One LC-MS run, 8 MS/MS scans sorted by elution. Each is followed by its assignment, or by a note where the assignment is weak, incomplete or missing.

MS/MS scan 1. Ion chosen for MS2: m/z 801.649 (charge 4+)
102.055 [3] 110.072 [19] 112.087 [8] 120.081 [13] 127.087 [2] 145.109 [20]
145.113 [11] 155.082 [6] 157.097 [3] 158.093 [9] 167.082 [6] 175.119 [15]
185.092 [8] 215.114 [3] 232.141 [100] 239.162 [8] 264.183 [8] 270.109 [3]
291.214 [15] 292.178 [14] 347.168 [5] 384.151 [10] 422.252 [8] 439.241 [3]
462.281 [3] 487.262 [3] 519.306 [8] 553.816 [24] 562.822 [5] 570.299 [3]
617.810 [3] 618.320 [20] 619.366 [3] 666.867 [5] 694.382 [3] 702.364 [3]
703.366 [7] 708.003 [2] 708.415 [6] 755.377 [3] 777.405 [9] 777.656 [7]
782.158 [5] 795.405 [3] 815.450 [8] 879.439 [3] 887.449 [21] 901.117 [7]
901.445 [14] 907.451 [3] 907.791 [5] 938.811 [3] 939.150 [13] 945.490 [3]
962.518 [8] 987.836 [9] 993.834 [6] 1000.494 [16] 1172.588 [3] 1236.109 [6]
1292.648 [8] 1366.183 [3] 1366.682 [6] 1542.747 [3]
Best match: (itraq4)-FLGGPARPPSPEPS(ph)PSPGPPRPADSLAN(deam)GR
Posterior probability: 80%
Interpreted peaks: imm E = 102.06, imm R-NH3 = 112.09, imm F = 120.08, internal GP-CO = 127.09, tag ion = 145.11, internal GP = 155.08, internal PS-CO = 157.10, y1-NH3 = 158.09, internal PS-H2O = 167.08, y1 = 175.12, internal PS = 185.09, y2-NH3 = 215.11, y2 = 232.14, a1 = 264.18, b1 = 292.18, y3 = 347.17, b7++ = 422.25, b3 = 462.28, b4 = 519.31, b10-H2O++ = 553.82, b10++ = 562.82, y12-NH3++ = 617.81, y6 = 618.32, b12-H2O++ = 666.87, y14++ = 703.37, y16++ = 795.41, y9 = 901.45, b23++ = 1236.11

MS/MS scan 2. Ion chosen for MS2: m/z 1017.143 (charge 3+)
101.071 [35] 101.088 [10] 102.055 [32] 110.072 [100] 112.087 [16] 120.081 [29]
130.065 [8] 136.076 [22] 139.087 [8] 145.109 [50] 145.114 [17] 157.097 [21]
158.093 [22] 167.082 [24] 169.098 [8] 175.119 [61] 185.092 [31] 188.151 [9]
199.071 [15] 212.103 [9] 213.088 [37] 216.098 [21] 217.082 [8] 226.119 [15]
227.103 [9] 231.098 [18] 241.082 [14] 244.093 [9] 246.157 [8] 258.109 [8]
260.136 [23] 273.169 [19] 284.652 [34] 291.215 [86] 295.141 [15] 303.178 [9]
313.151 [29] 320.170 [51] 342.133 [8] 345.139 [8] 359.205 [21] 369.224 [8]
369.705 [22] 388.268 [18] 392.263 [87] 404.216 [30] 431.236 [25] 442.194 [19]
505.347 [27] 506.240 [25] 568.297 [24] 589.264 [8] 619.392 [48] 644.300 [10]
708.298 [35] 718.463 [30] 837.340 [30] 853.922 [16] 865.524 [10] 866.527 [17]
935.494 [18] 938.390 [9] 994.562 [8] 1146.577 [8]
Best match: (itraq4)-DVM(ox)SDETNNEETESPSQEFVNITK(itraq4) isolated at M+2
Posterior probability: 85%
Next best: (itraq4)-DVM(ox)SDETNN(deam)EETESPSQEFVNITK(itraq4) isolated at M+1 (5%); (itraq4)-DVM(ox)SDETN(deam)NEETESPSQEFVNITK(itraq4) isolated at M+1 (5%)
Interpreted peaks for the leading candidate: imm Q = 101.07, imm E = 102.06, imm F = 120.08, tag ion = 145.11, b1 = 260.14, y1 = 291.22, internal PSQ-H2O = 295.14, internal PSQ = 313.15, internal ETN = 345.14, b2 = 359.21, y2 = 392.26, internal PSQE = 442.19, y3 = 505.35, b3 = 506.24, internal PSQEF = 589.26, y4 = 619.39, b5-CH4SO = 644.30, b5 = 708.30, y5 = 718.46, b6 = 837.34, y6 = 865.52, y6 13C = 866.53, b7 = 938.39, y7 = 994.56

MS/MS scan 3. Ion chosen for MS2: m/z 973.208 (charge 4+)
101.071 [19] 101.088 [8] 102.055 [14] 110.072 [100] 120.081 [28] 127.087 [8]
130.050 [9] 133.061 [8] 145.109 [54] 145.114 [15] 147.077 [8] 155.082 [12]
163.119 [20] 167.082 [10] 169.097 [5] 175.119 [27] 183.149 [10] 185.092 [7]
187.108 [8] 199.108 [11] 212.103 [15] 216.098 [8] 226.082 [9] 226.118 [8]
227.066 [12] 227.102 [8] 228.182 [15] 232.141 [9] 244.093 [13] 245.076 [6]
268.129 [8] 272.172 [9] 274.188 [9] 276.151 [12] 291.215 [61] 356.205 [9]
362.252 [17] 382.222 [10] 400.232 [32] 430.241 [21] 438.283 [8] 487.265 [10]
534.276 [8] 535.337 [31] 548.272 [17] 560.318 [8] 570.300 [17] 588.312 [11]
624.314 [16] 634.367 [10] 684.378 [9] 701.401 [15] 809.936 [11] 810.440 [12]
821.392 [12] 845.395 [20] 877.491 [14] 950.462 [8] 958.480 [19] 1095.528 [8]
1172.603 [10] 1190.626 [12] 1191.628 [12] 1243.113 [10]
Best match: (itraq4)-MPETNQLHLPNPSSQADS(ph)PSSEK(itraq4)S(ph)PGSTPFK(itraq4) isolated at M+2
Posterior probability: 40%
Next best: (itraq4)-MPETNQLHLPNPSSQADS(ph)PS(ph)SEK(itraq4)SPGSTPFK(itraq4) isolated at M+2 (10%); (itraq4)-MPETNQLHLPNPSSQADS(ph)PSS(ph)EK(itraq4)SPGSTPFK(itraq4) isolated at M+2 (10%); (itraq4)-MPETNQLHLPNPS(ph)SQADSPSSEK(itraq4)S(ph)PGSTPFK(itraq4) isolated at M+2 (5%)
Interpreted peaks for the leading candidate: imm Q = 101.07, imm E = 102.06, imm H = 110.07, imm F = 120.08, tag ion = 145.11, y1-NH3 = 274.19, b1 = 276.15, y1 = 291.22, y7-H2O++ = 430.24, y2 = 438.28, y3 = 535.34, b8++ = 548.27, y13-H3PO4++ = 809.94, y13-H3PO4++ 13C = 810.44, b6 = 845.40, y7 = 877.49, b7 = 958.48, b8 = 1095.53

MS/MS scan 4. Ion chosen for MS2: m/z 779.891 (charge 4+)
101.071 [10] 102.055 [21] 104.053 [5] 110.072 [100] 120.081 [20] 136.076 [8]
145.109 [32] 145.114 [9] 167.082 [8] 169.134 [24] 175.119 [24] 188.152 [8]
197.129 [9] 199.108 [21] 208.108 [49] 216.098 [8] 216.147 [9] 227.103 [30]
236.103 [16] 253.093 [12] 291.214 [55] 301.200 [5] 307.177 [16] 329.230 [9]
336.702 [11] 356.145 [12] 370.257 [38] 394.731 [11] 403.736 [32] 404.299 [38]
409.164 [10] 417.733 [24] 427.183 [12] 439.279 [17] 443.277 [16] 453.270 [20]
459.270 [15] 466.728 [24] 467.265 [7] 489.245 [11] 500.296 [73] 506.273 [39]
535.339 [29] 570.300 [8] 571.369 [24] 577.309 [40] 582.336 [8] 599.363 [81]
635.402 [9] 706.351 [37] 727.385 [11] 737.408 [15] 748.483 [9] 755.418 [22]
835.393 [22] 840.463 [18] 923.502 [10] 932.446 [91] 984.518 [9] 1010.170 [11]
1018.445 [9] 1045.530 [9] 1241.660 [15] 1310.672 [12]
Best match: (itraq4)-ALNGVSS(ph)PVSSNPK(itraq4)S(ph)PVLPEEAPFSR isolated at M+2
Posterior probability: 80%
Next best: (itraq4)-ALNGVS(ph)SPVSSNPK(itraq4)S(ph)PVLPEEAPFSR isolated at M+2 (10%)
Interpreted peaks for the leading candidate: imm E = 102.06, imm F = 120.08, tag ion = 145.11, internal PV-CO = 169.13, y1 = 175.12, a1 = 188.15, internal PV = 197.13, internal PE-CO = 199.11, b1 = 216.15, internal PE = 227.10, b2 = 329.23, internal PEE = 356.15, internal PK(itraq4) = 370.26, internal PEEA = 427.18, b3 = 443.28, y8++ = 466.73, y4-NH3 = 489.25, b4 = 500.30, y4 = 506.27, a5 = 571.37, y5 = 577.31, b5-NH3 = 582.34, b5 = 599.36, y6 = 706.35, b7-H3PO4 = 755.42, y7 = 835.39, y14-H3PO4++ = 840.46, y8 = 932.45, y17-H3PO4++ = 984.52, y9 = 1045.53, y11 = 1241.66, y12-H3PO4 = 1310.67

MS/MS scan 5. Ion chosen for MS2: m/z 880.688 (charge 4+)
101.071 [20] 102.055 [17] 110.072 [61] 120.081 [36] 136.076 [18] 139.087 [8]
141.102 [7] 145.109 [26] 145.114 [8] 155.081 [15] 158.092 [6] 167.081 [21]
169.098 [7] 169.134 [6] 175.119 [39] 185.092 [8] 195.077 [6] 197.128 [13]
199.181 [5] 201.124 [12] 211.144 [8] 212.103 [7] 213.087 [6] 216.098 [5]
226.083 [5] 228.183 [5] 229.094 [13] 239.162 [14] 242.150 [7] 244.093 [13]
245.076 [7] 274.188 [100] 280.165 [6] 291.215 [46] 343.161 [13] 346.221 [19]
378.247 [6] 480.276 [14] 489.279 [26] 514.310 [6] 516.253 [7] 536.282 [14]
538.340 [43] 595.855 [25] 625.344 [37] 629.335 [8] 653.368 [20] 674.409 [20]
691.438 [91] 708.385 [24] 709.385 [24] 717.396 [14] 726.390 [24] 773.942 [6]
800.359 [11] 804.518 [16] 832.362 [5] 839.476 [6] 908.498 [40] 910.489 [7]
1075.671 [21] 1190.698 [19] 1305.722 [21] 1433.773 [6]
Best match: (itraq4)-PGPTQTLS(ph)PNGENNNDIIQDN(deam)GTIIPFRK(itraq4)
Posterior probability: 90%
Interpreted peaks: imm Q = 101.07, imm E = 102.06, imm F = 120.08, tag ion = 145.11, internal GP = 155.08, internal IP = 211.14, internal PN = 212.10, internal EN-CO = 216.10, internal EN-H2O = 226.08, internal NN = 229.09, internal IQ = 242.15, internal EN = 244.09, y1-NH3 = 274.19, y1 = 291.22, internal NDI = 343.16, y4++ = 346.22, internal IPFR = 514.31, y8++ = 538.34, y9++ = 595.86, b5 = 625.34, y10++ = 653.37, y4-NH3 = 674.41, y4 = 691.44, b6-H2O = 708.39, y11++ = 717.40, b6 = 726.39, y12++ = 773.94, y5 = 804.52, b7 = 839.48, b8-H3PO4 = 908.50, y8 = 1075.67, y9 = 1190.70, y10 = 1305.72, y11 = 1433.77

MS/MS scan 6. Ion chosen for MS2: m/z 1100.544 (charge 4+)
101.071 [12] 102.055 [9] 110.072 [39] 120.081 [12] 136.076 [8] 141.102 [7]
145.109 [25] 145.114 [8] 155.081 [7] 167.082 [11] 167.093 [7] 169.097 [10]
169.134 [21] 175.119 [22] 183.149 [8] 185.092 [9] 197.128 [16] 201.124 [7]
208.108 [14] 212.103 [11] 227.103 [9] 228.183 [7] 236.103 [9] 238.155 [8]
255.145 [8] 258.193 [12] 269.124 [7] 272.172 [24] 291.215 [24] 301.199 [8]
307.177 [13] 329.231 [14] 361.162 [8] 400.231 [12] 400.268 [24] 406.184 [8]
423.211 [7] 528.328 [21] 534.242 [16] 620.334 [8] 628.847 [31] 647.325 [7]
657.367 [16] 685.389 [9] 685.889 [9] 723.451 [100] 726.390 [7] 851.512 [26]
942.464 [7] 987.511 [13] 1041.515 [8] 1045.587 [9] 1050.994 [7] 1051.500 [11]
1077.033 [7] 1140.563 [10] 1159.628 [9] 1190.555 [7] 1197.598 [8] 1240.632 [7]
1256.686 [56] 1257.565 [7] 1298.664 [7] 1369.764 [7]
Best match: (itraq4)-LAAQES(ph)SEAEDVTVDRGPVAQLSSS(ph)PVLPNGHQPLLQPR isolated at M+2
Posterior probability: 35%
Next best: (itraq4)-LAAQESS(ph)EAEDVTVDRGPVAQLSSS(ph)PVLPNGHQPLLQPR isolated at M+2 (20%); (itraq4)-LAAQES(ph)SEAEDVTVDRGPVAQLSS(ph)SPVLPNGHQPLLQPR isolated at M+2 (15%); (itraq4)-LAAQESS(ph)EAEDVTVDRGPVAQLSS(ph)SPVLPNGHQPLLQPR isolated at M+2 (10%)
Interpreted peaks for the leading candidate: imm Q = 101.07, imm E = 102.06, imm H = 110.07, tag ion = 145.11, internal GP = 155.08, internal PV-CO = 169.13, y1 = 175.12, internal PV = 197.13, internal VT = 201.12, internal PN = 212.10, y2-NH3 = 255.15, b1 = 258.19, internal PNG = 269.12, y2 = 272.17, b2 = 329.23, y3 = 400.23, b3 = 400.27, internal PNGH = 406.18, b4 = 528.33, internal PNGHQ = 534.24, y11-NH3++ = 620.33, y11++ = 628.85, b5 = 657.37, y12++ = 685.39, y12++ 13C = 685.89, y6 = 723.45, b6-H3PO4 = 726.39, y7 = 851.51, b8-H3PO4 = 942.46, y9 = 1045.59, b21-H3PO4++ = 1140.56, y10 = 1159.63, b23-H3PO4++ = 1240.63, y11 = 1256.69, b11-H3PO4 = 1257.57, y12 = 1369.76

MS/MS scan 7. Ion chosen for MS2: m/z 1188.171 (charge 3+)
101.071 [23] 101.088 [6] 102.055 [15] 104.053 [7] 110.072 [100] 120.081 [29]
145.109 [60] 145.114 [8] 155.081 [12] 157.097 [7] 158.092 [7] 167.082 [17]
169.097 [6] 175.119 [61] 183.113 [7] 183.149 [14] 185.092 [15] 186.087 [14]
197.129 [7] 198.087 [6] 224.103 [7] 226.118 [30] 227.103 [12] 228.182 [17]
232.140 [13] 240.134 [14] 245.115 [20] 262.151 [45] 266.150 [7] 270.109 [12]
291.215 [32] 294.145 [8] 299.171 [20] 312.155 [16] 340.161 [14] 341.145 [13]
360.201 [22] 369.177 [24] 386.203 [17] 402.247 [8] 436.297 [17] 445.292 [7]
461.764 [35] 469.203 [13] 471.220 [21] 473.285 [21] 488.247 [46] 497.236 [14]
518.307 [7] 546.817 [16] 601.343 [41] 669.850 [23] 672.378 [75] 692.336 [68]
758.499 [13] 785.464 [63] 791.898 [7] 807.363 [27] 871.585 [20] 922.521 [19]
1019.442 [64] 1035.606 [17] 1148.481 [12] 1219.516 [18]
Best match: (itraq4)-SQLQALHIGMDS(ph)SSIGS(ph)GPGDAEPDDGFPESR isolated at M+1
Posterior probability: 20%
Next best: (itraq4)-SQLQALHIGMDSS(ph)SIGS(ph)GPGDAEPDDGFPESR isolated at M+1 (20%); (itraq4)-SQLQALHIGMDSSS(ph)IGS(ph)GPGDAEPDDGFPESR isolated at M+1 (15%); (itraq4)-SQLQALHIGMDS(ph)SS(ph)IGSGPGDAEPDDGFPESR isolated at M+1 (15%)
Interpreted peaks for the leading candidate: imm Q = 101.07, imm E = 102.06, imm M = 104.05, imm H = 110.07, imm F = 120.08, tag ion = 145.11, internal GP = 155.08, y1-NH3 = 158.09, y1 = 175.12, internal EP = 227.10, b1 = 232.14, y2 = 262.15, internal PGD = 270.11, internal PGDA = 341.15, b2 = 360.20, a3 = 445.29, b7++ = 461.76, y4-NH3 = 471.22, b3 = 473.29, y4 = 488.25, b8++ = 518.31, b9++ = 546.82, b4 = 601.34, b11++ = 669.85, b5 = 672.38, y6 = 692.34, b6 = 785.46, y7 = 807.36, b7 = 922.52, y9 = 1019.44, b8 = 1035.61, y10 = 1148.48, y11 = 1219.52

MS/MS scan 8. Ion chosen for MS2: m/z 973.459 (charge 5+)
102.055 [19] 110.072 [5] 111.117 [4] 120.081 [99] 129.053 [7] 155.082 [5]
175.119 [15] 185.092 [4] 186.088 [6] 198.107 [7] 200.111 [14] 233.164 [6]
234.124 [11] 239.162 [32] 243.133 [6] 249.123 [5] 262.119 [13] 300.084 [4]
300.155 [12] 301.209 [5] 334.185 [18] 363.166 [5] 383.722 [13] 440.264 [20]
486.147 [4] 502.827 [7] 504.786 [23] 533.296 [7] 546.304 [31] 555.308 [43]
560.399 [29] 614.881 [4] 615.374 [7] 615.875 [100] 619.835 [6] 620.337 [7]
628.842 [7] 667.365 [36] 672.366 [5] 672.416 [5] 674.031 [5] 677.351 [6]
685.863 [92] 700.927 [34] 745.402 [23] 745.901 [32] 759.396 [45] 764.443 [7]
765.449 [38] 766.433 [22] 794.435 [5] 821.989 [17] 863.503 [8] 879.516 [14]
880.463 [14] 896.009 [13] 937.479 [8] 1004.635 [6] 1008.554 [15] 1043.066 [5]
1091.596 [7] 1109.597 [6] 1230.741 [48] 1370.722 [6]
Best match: (itraq4)-RPPGDVLETFNFLENADDS(ph)DEEENDM(ox)IEGIPEGK(itraq4)DK(itraq4)LR isolated at M+1
Posterior probability: 70%
Next best: (itraq4)-RPPGDVLETFNFLENADDS(ph)DEEEN(deam)DM(ox)IEGIPEGK(itraq4)DK(itraq4)LR (20%)
Interpreted peaks for the leading candidate: imm E = 102.06, imm F = 120.08, internal PG = 155.08, y1 = 175.12, internal NA = 186.09, internal FN-CO = 234.12, internal LE = 243.13, internal TF = 249.12, internal FN = 262.12, internal IEG = 300.16, b1 = 301.21, b5++ = 334.19, internal TFN = 363.17, b6++ = 383.72, b7++ = 440.26, y6++ = 502.83, b8++ = 504.79, b9-H2O++ = 546.30, b9++ = 555.31, y3 = 560.40, y8++ = 615.88, b10-H2O++ = 619.84, b10-H2O++ 13C = 620.34, b10++ = 628.84, b5 = 667.37, y9++ = 672.42, b11-NH3++ = 677.35, b11++ = 685.86, y10++ = 700.93, b12++ = 759.40, y11++ = 765.45, b6 = 766.43, y12++ = 821.99, b7 = 879.52, b14++ = 880.46, b15++ = 937.48, b8 = 1008.55, b9-H2O = 1091.60, b9 = 1109.60, y8 = 1230.74, b11 = 1370.72

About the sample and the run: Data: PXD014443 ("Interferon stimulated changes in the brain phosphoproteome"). Biological source: Mus musculus. Sample details: material: primary astrocytes; extract: singly phosphorylated peptides; fraction: 2. Peptides were generated by digestion with trypsin. Mass spectrometer used: Q Exactive.